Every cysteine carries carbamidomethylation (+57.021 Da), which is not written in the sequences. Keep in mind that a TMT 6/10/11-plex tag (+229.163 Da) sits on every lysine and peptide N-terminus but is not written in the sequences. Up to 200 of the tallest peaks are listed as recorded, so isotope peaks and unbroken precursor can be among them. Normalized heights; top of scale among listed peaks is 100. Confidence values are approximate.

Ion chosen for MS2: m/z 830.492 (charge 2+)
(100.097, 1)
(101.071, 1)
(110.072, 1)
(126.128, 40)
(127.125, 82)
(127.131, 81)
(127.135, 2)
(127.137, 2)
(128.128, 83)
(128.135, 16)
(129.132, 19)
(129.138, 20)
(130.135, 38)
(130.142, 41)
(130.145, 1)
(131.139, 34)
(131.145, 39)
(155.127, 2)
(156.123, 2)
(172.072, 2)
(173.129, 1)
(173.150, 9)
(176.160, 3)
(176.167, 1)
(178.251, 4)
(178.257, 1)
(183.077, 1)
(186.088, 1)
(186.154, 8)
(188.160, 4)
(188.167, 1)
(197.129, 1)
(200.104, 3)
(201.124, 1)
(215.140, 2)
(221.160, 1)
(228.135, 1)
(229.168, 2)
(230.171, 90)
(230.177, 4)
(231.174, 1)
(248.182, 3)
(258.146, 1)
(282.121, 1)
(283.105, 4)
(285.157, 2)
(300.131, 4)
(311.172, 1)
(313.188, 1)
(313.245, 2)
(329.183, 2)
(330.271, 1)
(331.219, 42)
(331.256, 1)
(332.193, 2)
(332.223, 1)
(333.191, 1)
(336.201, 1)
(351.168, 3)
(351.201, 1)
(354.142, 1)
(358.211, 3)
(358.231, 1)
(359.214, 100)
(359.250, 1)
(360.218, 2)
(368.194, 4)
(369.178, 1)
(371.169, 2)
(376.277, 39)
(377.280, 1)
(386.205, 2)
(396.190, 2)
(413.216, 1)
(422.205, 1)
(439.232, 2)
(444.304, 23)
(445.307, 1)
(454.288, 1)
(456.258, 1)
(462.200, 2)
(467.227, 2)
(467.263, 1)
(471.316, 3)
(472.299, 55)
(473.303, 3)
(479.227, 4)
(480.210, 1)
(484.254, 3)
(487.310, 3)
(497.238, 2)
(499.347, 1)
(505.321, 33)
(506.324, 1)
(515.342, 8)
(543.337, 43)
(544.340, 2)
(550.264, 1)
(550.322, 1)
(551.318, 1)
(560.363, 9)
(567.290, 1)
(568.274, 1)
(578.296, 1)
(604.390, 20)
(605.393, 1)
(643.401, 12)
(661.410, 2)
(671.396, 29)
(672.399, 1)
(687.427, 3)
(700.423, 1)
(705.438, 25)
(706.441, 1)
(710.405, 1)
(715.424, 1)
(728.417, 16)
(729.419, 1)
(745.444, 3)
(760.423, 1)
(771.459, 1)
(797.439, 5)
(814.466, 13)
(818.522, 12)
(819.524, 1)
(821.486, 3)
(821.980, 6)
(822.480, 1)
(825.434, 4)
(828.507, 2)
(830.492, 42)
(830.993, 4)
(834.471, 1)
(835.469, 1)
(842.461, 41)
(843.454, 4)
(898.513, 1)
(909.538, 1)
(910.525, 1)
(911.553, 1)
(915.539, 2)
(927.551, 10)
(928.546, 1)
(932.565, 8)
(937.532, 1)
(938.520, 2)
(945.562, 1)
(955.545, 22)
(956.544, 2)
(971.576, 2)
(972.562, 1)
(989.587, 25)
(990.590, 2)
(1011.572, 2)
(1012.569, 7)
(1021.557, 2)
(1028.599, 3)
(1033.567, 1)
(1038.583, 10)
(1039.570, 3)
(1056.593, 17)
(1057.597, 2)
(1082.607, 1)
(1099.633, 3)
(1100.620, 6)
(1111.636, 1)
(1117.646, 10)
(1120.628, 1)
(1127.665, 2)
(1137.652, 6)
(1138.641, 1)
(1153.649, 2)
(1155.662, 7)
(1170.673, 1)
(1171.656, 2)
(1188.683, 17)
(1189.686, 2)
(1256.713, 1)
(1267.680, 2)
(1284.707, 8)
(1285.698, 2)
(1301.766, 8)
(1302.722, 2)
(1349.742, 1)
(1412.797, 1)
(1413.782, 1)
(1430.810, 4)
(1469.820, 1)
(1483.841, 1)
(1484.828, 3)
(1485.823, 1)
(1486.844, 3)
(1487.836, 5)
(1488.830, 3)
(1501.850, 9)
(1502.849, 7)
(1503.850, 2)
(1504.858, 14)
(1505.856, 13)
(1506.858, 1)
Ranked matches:
  EIAQGNLTVEK: very high, 99%
Modified residues: only the fixed ones
Theoretical neutral mass: 1658.9609 Da
Cleavages seen: 10 of 10
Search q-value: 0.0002
Species: Desulfitobacterium hafniense
Order not fixed by the main ion series: none
Annotated peaks: 359.214: b1 | 230.171: cleaved tag | 128.128: reporter | 127.125: reporter | 127.131: reporter | 472.299: b2 | 543.337: b3 | 830.492: precursor^2 | 331.219: a1 | 130.142: reporter | 842.461: b6 | 126.128: reporter | 376.277: y1 | 131.145: reporter | 130.135: reporter | 131.139: reporter | 505.321: y2 | 671.396: b4 | 989.587: y7 | 705.438: y4 | 444.304: a2 | 955.545: b7 | 129.138: reporter | 604.390: y3 | 129.132: reporter | 1056.593: b8 | 1188.683: y9 | 128.135: reporter | 728.417: b5 | 814.466: a6 | 643.401: a4 | 818.522: y5 | 1038.583: b8-18 | 927.551: a7 | 1117.646: y8 | 932.565: y6 | 1301.766: y10 | 515.342: a3 | 1284.707: b10 | 1155.662: b9 | 1137.652: b9-18 | 1100.620: y8-17 | 821.980: precursor-17^2 | 830.993: precursor^2+i | 300.131: internal-QGN | 825.434: b6-17 | 487.310: y2-18 | 1039.570: b8-17 | 821.486: precursor-18^2 | 200.104: internal-AQ | 1028.599: a8 | 473.303: b2+i | 687.427: y4-18 | 1099.633: y8-18 | 1127.665: a9 | 915.539: y6-17 | 285.157: internal-GNL | 956.544: b7+i | 971.576: y7-18 | 127.135: reporter | 172.072: internal-GN | 215.140: internal-LT | 1057.597: b8+i | 990.590: y7+i | 371.169: internal-AQGN | 360.218: b1+i | 1189.686: y9+i | 127.137: reporter | 1171.656: y9-17 | 1267.680: b10-17 | 938.520: b7-17 | 386.205: internal-GNLT | 329.183: internal-NLT | 544.340: b3+i | 550.322: y8-18^2 | 1138.641: b9-17 | 1170.673: y9-18 | 186.088: internal-QG | 972.562: y7-17 | 311.172: internal-NLT-18 | 377.280: y1+i | 197.129: internal-LT-18 | 359.250: y1-17 | 413.216: internal-QGNL | 506.324: y2+i | 672.399: b4+i | 729.419: b5+i | 706.441: y4+i | 313.188: internal-IAQ | 228.135: internal-NL | 937.532: b7-18 | 101.071: immonium Q | 454.288: b2-18 | 928.546: a7+i | 201.124: internal-TV | 231.174: cleaved tag+i | 700.423: a5 | 819.524: y5+i | 332.223: a1+i | 173.129: internal-TV-28 | 822.480: precursor-17^2+i | 1256.713: a10 | 710.405: b5-18 | 445.307: a2+i | 130.145: reporter | 605.393: y3+i

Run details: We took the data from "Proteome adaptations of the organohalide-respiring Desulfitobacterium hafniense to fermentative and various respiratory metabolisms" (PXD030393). The sample material stems from Desulfitobacterium hafniense DCB-2. Protein digestion was performed with trypsin. Note that the data were acquired on Orbitrap Fusion Lumos with HCD fragmentation.